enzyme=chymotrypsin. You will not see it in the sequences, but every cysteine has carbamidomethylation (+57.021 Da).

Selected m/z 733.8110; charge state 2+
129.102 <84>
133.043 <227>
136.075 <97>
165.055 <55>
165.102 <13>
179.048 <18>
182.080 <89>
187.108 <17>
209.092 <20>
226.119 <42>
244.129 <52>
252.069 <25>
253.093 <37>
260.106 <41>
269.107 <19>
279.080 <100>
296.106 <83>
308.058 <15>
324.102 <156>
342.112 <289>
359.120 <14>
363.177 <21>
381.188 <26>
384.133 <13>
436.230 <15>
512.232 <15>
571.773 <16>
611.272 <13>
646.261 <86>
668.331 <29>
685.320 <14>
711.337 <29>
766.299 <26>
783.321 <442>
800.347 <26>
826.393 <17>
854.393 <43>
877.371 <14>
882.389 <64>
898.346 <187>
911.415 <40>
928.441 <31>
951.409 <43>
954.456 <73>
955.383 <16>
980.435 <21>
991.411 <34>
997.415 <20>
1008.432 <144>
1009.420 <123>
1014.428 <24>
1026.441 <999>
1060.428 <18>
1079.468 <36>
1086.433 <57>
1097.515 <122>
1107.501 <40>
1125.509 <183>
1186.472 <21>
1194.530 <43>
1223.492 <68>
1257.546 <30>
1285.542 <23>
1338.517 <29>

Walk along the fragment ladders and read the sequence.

The precursor is at m/z 733.8110, its charge is 2+, and its neutral mass is 1465.607 Da.

y-ion ladder, read starting at the C-terminus, from H2O plus a proton (19.018):
y1 182.080: +163.062 = Y
y2 342.112: +160.032 = C(+57.02)
y 1086.433: +744.321 = a gap (residues unknown)
y 1223.492: +137.059 = H
y 1338.517: +115.025 = D
Gap from the last y ion to MH+: 128.10 = K

Reading from the N-terminal end, the b series starts at a proton (1.007):
b2 244.129: +243.122 = a gap that could be D + K, or R + S
b3 381.188: +137.059 = H
b4 512.232: +131.044 = M
b5 668.331: +156.099 = R
b 854.393: +186.062 = a gap that could be W, or A + D, or E + G
b 911.415: +57.022 = G
b 1026.441: +115.026 = D
b 1125.509: +99.068 = V
b 1285.542: +160.033 = C(+57.02)
Between the last b ion and the whole peptide (MH+ - H2O): 163.06 = Y

These singly charged ions give only part of the sequence: KDHMR{186.062}GDVCY.

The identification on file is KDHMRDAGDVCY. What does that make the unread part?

186.062 Da is DA, whose residues add up to 186.064.
Peptide mass: 1465.608 Da (calculated).

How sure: 99%
Annotated peaks: 133.043 imm(C(cam)), 136.075 imm(Y), 182.080 y1, 226.119 b2-H2O, 244.129 b2, 253.093 int DH, 260.106 int VC, 269.107 int HM, 324.102 y2-H2O, 342.112 y2, 359.120 int DAGD, 363.177 b3-H2O, 381.188 b3, 384.133 int DHM, 512.232 b4, 668.331 b5, 826.393 a7, 854.393 b7, 911.415 b8, 1008.432 b9-H2O, 1009.420 b9-NH3, 1026.441 b9, 1086.433 y9, 1097.515 a10, 1107.501 b10-H2O, 1125.509 b10, 1223.492 y10, 1257.546 a11, 1285.542 b11, 1338.517 y11